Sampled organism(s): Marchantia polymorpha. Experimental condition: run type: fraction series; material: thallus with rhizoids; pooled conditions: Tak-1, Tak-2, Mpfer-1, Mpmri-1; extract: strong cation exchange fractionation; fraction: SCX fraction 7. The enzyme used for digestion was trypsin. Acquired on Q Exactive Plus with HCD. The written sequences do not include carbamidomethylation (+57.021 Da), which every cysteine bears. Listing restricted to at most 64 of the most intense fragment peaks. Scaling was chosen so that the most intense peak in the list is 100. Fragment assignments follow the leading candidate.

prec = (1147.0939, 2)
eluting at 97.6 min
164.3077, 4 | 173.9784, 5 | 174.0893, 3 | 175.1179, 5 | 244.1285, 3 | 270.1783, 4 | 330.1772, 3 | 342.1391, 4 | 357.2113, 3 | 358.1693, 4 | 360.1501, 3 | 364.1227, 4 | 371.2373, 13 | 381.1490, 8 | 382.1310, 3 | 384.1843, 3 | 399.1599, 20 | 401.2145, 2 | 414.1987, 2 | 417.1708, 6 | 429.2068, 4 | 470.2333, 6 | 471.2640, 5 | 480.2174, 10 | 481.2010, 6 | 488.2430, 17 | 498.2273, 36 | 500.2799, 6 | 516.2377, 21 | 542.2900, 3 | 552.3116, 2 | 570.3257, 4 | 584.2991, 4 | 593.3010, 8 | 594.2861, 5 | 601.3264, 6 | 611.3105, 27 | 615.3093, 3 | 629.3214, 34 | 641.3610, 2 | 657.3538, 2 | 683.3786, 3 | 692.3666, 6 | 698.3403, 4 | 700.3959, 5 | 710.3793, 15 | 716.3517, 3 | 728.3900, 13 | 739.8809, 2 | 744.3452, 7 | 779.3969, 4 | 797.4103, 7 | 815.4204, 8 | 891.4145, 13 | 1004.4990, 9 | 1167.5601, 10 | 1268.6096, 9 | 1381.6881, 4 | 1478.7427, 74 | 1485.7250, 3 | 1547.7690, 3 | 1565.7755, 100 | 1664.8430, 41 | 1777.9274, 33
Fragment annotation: y1 +R at 175.1179 | y3 +PV at 371.2373 | y4 +E at 500.2799 | y6 +DE at 744.3452 | y7 +F at 891.4145 | y8 +I at 1004.4990 | y9 +Y at 1167.5601 | y10 +T at 1268.6096 | y11 +L at 1381.6881 | y12 +P at 1478.7427 | y12++ at 739.8809 | y13 +S at 1565.7755 | y15 +LV at 1777.9274 | b5 at 360.1501 | b6 +G at 417.1708 | b7 +V at 516.2377 | b8 +L at 629.3214 | b9 +V at 728.3900 | b10 +S at 815.4204 | b17 at 1664.8430 | y13-H2O at 1547.7690 | b5-H2O at 342.1391 | b6-H2O at 399.1599 | b7-H2O at 498.2273 | b8-H2O at 611.3105 | b9-H2O at 710.3793 | b10-H2O at 797.4103 | a7 at 488.2430 | a8 at 601.3264 | a9 at 700.3959 | int SGV at 244.1285 | int GVL at 270.1783 | int SGVL at 357.2113
Leading candidate: SAGGSGVLVSPLTYIFDEEPVR (confidence 99%)
PTMs: none
Formula: C103H161N25O34
Mass error: +4.1 ppm
Intensity explained: 81%
Bonds covered: 16 of 21
Precursor neutral mass: 2292.173 Da